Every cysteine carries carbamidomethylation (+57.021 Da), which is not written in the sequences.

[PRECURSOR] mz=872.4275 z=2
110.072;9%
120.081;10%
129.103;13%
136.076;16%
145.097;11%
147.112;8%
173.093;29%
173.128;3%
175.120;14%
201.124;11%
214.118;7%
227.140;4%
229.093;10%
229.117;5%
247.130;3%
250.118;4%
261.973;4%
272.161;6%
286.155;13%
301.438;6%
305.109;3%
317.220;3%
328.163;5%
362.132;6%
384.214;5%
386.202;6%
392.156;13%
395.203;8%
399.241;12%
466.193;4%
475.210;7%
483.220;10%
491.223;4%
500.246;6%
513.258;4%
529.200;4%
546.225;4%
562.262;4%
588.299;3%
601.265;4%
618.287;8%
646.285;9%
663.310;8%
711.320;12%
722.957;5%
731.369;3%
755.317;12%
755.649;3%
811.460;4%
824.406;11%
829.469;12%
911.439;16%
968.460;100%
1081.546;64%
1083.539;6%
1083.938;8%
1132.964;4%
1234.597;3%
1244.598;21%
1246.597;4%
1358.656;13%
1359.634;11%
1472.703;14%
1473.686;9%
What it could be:
- TAVNNYIGSLNW[+15.9949]GYR: medium
Observed mass: 1742.840 Da
Explained peaks: 968.460 [y8] | 1081.546 [y9] | 173.093 [b2] | 1244.598 [y10] | 136.076 [Imm-Y] | 911.439 [y7] | 1472.703 [y12] | 175.120 [y1] | 1358.656 [y11] | 392.156 [int. NNY] | 711.320 [y5] | 145.097 [a2] | 824.406 [y6] | 201.124 [int. SL] | 229.093 [int. NN] | 483.220 [b5-17] | 646.285 [b6-17] | 663.310 [b6] | 395.203 [y3] | 214.118 [int. VN] | 386.202 [b4] | 272.161 [b3] | 500.246 [b5] | 328.163 [int. VNN] | 491.223 [int. VNNY] | 173.128 [int. SL-28]

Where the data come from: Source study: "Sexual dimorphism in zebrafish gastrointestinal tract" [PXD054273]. The sample analysed here came from Danio rerio. Proteolytic enzyme: trypsin. MS instrument: Q Exactive HF | fragmentation: HCD.